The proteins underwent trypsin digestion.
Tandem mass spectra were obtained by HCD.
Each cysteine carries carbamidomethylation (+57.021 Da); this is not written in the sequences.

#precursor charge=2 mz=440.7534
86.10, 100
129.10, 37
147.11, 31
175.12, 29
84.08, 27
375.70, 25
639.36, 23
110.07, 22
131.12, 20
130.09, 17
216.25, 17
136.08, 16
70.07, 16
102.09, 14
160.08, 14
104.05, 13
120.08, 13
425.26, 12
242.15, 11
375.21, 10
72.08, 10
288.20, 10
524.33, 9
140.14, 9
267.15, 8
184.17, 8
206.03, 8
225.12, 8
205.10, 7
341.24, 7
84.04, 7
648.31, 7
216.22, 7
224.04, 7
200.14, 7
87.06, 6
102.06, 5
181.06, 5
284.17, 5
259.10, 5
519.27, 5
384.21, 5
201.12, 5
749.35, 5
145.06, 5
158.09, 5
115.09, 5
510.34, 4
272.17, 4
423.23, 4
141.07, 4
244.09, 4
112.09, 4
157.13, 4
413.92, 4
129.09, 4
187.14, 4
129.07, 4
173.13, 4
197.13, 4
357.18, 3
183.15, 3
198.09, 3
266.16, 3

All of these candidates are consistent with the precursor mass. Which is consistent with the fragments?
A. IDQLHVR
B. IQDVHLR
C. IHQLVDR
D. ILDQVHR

Candidate B. Count of matched b and y ions: 4 for A, 8 for B, 2 for C and 2 for D.

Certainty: almost certain, 99%
Annotated peaks: imm V at 72.08; imm Q-NH3 at 84.04; imm L/I at 86.10; imm H at 110.07; imm R-NH3 at 112.09; y1-NH3+ at 158.09; y1+ at 175.12; b2-NH3+ at 225.12; b2+ at 242.15; y2+ at 288.20; b3+ at 357.18; y6-H2O++ at 375.21; y6-NH3++ at 375.70; y6++ at 384.21; y3+ at 425.26; y4+ at 524.33; y5+ at 639.36